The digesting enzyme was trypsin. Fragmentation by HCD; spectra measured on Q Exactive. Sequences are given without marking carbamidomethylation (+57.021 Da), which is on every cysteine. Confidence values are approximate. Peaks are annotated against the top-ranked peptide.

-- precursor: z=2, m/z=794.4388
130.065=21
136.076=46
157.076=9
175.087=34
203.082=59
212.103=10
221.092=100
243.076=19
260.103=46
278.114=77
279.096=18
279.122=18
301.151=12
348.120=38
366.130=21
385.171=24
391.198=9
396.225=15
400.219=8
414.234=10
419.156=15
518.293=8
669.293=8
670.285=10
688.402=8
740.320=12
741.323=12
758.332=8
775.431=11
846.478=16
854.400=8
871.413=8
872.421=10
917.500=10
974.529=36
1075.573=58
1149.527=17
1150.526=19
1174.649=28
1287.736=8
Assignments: y6 at 518.293; y8 at 688.402; y9 at 775.431; y10 at 846.478; y11 at 917.500; y12 at 974.529; y13 at 1075.573; y14 at 1174.649; y15 at 1287.736; b4 at 301.151; b5 at 414.234; b3-H2O at 212.103; b5-H2O at 396.225
Candidates:
#1 GTAALVTGAASGLGAATAK | confident
Formula: C67H118N20O24
Mass error: +0.2 ppm
Observed mass: 1586.863 Da
Residues whose order the peaks leave open: G1-A4, G12-L13, G14-K19